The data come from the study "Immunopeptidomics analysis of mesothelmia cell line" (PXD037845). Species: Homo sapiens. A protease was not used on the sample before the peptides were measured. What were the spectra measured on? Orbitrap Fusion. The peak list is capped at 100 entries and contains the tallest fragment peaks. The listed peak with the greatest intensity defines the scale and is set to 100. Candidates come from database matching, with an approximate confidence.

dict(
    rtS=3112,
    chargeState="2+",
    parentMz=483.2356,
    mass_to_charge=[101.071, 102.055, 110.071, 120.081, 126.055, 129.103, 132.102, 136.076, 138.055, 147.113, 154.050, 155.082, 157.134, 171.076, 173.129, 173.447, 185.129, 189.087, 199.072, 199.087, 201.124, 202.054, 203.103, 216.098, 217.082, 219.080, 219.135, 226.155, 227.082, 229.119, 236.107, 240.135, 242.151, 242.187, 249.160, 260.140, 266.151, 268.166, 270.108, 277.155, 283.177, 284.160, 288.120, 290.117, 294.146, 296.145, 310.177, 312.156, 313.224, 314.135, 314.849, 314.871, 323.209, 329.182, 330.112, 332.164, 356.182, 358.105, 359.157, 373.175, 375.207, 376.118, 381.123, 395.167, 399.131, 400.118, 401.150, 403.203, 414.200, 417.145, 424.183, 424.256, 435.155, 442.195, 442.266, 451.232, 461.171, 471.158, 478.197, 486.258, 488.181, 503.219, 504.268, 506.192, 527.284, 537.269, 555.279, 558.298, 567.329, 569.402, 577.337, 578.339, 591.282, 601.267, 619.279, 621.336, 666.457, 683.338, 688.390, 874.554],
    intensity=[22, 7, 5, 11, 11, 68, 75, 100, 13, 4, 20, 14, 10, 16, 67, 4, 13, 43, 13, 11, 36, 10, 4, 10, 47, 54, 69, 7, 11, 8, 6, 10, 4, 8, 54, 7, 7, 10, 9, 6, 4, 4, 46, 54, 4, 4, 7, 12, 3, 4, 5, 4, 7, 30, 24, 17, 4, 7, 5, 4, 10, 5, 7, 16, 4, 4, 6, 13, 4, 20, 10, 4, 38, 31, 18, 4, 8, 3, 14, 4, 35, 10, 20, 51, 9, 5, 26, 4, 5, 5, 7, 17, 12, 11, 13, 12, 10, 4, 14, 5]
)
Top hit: SEAM(ox)ALQSI
Estimated confidence: 0.99
Runners-up: -
Modifications: oxidation on M4; Theoretical neutral mass: 964.4535 Da; Matched intensity: 46%; Cleavages seen: 7 of 8; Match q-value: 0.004; Observed mass: 964.457 Da; Stretches of unproven order: S1-E2
Marked peaks: {"y1": 132.102, "y2": 219.135, "AM(ox)A internal": 290.117, "b5": 506.192, "b2": 217.082, "b3": 288.120, "a2": 189.087, "b4": 435.155, "y2-H2O": 201.124, "b5-H2O": 488.181, "b5-CH4SO": 442.195, "y3-H2O": 329.182, "b6-CH4SO": 555.279, "imm. Q": 101.071, "b4-H2O": 417.145, "y4-H2O": 442.266, "M(ox)AL internal": 332.164, "a5": 478.197, "AM(ox)AL internal": 403.203, "b2-H2O": 199.072, "b6": 619.279, "a6": 591.282, "b6-H2O": 601.267, "b3-H2O": 270.108, "imm. E": 102.055, "b7-CH4SO": 683.338}